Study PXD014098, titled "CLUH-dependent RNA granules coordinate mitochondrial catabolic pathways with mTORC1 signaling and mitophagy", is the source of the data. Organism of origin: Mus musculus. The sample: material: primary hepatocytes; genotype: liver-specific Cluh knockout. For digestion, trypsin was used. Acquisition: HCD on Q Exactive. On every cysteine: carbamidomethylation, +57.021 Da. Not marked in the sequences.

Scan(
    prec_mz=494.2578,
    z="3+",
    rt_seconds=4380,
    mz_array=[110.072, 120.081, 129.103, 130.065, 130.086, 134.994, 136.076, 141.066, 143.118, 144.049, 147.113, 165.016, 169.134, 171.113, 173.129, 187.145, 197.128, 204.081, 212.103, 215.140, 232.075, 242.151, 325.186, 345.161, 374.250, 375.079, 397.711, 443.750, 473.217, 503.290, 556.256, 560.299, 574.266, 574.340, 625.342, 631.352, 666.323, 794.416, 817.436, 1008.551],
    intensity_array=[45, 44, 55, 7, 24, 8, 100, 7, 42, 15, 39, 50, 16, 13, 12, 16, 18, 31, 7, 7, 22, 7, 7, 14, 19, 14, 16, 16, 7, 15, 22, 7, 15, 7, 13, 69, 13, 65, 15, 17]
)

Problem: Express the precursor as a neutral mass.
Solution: By the relation M = (m/z − 1.00728) × 3, M is 1479.752 Da.

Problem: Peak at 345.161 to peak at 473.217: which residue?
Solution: The step is 128.056; glutamine (Q) has residue mass 128.059 and matches it.

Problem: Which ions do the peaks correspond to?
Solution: y1 = 147.113, y3 = 374.250, y4 = 503.290, y6 = 631.352, y7 = 794.416, y7(2+) = 397.711, y9 = 1008.551, b2 = 232.075, b3 = 345.161, b4 = 473.217, b5 = 574.266, y1-H2O = 129.103, y1-NH3 = 130.086, y10-NH3(2+) = 560.299, b5-H2O = 556.256, a2 = 204.081, int. TI-CO = 187.145, int. TI-H2O = 197.128, int. TI = 215.140, int. LQ = 242.151, imm. Y = 136.076

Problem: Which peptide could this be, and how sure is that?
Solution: CALQTIYGAEARK
Probability: 99%
Not ruled out: none close